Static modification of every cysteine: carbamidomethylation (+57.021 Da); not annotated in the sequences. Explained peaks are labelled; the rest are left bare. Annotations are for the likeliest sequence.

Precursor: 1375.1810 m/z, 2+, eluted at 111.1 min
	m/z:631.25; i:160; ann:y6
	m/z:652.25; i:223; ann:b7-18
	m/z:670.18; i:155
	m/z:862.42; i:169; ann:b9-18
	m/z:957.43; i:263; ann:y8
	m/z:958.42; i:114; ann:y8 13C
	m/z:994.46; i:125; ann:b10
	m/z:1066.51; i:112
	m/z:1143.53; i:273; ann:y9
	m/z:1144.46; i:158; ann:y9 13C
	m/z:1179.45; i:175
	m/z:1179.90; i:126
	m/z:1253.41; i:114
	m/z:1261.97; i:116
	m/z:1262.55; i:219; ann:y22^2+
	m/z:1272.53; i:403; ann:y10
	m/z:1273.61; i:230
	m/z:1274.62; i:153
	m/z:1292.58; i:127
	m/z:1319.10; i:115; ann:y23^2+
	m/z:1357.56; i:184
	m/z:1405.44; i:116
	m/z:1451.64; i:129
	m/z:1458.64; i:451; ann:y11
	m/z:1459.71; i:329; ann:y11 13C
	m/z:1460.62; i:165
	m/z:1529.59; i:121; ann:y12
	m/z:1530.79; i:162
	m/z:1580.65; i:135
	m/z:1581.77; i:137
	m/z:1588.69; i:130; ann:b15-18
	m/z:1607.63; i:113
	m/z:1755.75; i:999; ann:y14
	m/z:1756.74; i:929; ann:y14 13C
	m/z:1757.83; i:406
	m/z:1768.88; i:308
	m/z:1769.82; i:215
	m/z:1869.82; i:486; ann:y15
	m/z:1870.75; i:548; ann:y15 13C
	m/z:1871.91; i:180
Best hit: LLGTVGEPINPEAWEWYYNVVGDK, 0.90
Modifications: none; Elemental formula: C129H185N29O38; Precursor mass error: +1.4 ppm; Intensity explained: 64%; Bond coverage: 10 of 23; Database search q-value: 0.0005; Neutral mass: 2748.347 Da; Stretches of unproven order: G3-I9, P11-E12, N19-K24

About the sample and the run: The sample was obtained from Rhizobium cf. leguminosarum. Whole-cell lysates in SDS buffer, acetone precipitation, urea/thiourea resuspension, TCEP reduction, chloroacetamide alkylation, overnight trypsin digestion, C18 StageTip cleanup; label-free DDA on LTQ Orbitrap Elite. The sample: material: whole cell lysate; treatment: sulfoquinovose. The proteins underwent trypsin digestion. Instrument: LTQ Orbitrap Elite; fragmentation: CID. Fragment masses are of low resolution, good to about 0.5 m/z.